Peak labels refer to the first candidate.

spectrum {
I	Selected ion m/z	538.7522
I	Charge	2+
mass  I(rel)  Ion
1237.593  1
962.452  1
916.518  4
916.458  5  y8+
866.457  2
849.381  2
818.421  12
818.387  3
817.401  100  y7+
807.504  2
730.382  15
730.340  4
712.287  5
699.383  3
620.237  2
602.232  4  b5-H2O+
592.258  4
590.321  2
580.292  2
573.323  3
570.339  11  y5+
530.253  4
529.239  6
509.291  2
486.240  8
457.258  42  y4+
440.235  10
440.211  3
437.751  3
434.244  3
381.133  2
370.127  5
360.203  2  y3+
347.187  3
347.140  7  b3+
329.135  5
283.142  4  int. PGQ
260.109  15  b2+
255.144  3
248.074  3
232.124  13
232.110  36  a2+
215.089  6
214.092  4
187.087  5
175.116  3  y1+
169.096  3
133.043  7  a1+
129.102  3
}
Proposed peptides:
  C[Carbamidomethyl]VSC[Carbamidomethyl]LPGQR [99%]
PTMs: carbamidomethylation on C1 and carbamidomethylation on C4 | Calculated mass: 1075.4903 Da | Mass error: -0.4 ppm | From protein: Talin-1 (TLN1, Q9Y490) | Position in protein: 1199-1207 | Measured neutral mass: 1075.490 Da | Order not shown by the fragments: G7-Q8

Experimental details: Species: Homo sapiens. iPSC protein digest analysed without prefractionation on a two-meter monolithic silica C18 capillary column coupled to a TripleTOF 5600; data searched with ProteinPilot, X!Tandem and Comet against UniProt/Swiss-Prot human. Sample conditions: strain: 414C2 induced pluripotent stem cell line; material: cells. The proteins underwent trypsin digestion. Which instrument? TripleTOF 5600.